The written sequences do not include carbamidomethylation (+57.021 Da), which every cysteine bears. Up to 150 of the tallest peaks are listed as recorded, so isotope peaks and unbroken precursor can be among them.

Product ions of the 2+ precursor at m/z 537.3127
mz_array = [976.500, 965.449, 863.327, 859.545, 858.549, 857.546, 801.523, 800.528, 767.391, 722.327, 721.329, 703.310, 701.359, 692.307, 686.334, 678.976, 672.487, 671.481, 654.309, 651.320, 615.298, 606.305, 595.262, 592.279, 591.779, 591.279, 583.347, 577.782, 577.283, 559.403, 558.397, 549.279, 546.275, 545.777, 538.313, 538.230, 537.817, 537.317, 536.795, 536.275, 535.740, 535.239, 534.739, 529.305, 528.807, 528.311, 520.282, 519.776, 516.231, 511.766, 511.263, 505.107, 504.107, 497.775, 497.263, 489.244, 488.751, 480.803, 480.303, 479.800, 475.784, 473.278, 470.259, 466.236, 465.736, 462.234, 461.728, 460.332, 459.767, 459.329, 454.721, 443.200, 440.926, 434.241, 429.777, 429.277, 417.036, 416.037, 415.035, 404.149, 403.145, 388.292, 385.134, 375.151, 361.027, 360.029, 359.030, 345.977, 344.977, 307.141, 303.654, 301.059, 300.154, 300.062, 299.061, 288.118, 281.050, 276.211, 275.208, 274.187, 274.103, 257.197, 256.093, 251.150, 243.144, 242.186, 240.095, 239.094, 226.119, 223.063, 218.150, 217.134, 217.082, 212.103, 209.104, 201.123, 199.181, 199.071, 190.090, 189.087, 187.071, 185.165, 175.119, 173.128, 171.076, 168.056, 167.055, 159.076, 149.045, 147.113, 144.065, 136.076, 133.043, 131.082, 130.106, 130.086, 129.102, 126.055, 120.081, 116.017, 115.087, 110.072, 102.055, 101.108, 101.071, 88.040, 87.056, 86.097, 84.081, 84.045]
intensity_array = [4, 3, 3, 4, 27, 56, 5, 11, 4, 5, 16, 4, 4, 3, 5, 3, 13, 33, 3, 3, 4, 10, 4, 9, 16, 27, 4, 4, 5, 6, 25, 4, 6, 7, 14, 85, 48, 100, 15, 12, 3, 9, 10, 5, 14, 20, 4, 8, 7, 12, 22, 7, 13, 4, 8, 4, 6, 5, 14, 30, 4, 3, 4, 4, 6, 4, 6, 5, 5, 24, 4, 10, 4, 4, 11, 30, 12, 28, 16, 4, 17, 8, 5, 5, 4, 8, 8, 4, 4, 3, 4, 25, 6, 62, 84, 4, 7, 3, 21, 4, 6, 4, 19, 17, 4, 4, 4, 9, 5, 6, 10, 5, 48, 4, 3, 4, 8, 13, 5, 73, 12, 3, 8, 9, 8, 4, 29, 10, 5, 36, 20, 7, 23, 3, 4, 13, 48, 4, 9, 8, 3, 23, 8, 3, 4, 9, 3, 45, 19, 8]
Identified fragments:
- Imm-E-H2O, 84.045
- Imm-K-NH3, 84.081
- Imm-L/I, 86.097
- a1, 88.040
- Imm-K, 101.108
- Imm-E, 102.055
- y1-H2O, 129.102
- y1-NH3, 130.086
- y1-H2O M+1, 130.106
- internal TG-CO, 131.082
- y1, 147.113
- internal TG, 159.076
- internal GE, 187.071
- a2, 189.087
- a2 M+1, 190.090
- b2-H2O, 199.071
- b2, 217.082
- internal LK, 242.186
- b3-H2O, 256.093
- y2-H2O, 257.197
- b3, 274.103
- y2, 275.208
- y2 M+1, 276.211
- internal TGE, 288.118
- internal GEL, 300.154
- a4, 375.151
- b4-H2O, 385.134
- y3, 388.292
- b4, 403.145
- b4 M+1, 404.149
- y8 2+, 429.277
- y8 2+ M+1, 429.777
- y4, 459.329
- y4 M+1, 460.332
- y9 2+, 479.800
- y9 2+ M+1, 480.303
- y9 2+ M+2, 480.803
- b5, 516.231
- p-H2O 2+, 528.311
- p 2+, 537.317
- p 2+ M+1, 537.817
- y5, 558.397
- y5 M+1, 559.403
- b6, 615.298
- y6, 671.481
- y6 M+1, 672.487
- b7, 686.334
- y7, 800.528
- y8, 857.546
- y8 M+1, 858.549
- y8 M+2, 859.545
Rank 1: DTGELVALKK (90%)
Mods: none; Chemical formula: C47H84N12O16; Theoretical neutral mass: 1072.6128 Da; Mass error: -1.8 ppm; Matched intensity: 49%; Residues whose order the peaks leave open: none

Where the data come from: The sample under study is from Homo sapiens. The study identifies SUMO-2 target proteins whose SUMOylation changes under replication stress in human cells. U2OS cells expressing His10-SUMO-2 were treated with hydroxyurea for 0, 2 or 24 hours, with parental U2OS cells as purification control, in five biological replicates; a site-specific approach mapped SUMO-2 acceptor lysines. The sample: strain: U2OS; treatment: hydroxyurea; time: 24 h; extract: His10-SUMO-2 conjugate purification (denaturing). Digested with trypsin. Precursor fragmentation: HCD.